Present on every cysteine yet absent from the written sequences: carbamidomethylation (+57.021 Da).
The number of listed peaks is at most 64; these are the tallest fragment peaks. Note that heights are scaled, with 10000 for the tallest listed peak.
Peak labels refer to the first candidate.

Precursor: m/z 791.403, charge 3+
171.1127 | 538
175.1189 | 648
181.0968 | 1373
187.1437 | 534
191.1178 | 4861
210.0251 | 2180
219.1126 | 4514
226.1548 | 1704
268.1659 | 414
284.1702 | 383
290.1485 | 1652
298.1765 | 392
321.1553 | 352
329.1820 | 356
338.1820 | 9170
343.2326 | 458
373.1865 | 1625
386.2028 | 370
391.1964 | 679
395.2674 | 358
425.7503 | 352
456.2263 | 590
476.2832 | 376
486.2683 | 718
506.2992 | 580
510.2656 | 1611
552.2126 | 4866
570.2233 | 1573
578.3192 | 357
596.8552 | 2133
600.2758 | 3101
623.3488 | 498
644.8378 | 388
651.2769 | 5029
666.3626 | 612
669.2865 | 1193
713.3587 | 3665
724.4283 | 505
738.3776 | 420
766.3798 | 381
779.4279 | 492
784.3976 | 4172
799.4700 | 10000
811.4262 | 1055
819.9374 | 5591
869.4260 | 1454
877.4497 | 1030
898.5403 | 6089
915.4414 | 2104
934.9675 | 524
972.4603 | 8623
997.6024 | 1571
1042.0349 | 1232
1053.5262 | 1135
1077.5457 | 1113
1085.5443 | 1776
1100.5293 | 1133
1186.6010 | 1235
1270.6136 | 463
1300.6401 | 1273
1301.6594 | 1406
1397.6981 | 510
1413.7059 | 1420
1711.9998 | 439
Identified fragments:
- 338.1820: y2
- 972.4603: y8
- 819.9374: y14 2+
- 191.1178: a2
- 219.1126: b2
- 784.3976: y6
- 713.3587: y5
- 600.2758: y4
- 915.4414: y7
- 1085.5443: y9
- 226.1548: internal PK
- 290.1485: b3
- 373.1865: b4-H2O
- 1413.7059: y12
- 1300.6401: y11
- 1186.6010: b11
- 1042.0349: y18 2+
- 1077.5457: y19 2+
- 811.4262: y14-NH3 2+
- 877.4497: y15 2+
- 486.2683: b5-H2O
- 391.1964: b4
- 175.1189: y1
- 171.1127: internal LG
- 934.9675: y16 2+
- 1270.6136: b12-NH3
- 766.3798: y6-H2O
- 386.2028: internal NTLG
- 329.1820: internal LNT
- 321.1553: y2-NH3
Suggested sequence: AFATLDDPKLNTLGMAIFDYR
Match probability: 0.99
Mods: none
Formula: C108H166N26O32S
Monoisotopic mass: 2371.1882 Da
Bond coverage: 17 of 20
Protein's organism: Caenorhabditis elegans
Order not shown by the fragments: A1-F2, P8-K9, F18-D19

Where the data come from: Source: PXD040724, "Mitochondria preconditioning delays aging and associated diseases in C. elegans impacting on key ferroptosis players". The sample was sourced from Caenorhabditis elegans. Recorded for this sample: material: whole worms; extract: tryptic digest of worm lysate. Cleavage enzyme: trypsin. The measurements were made on Q Exactive.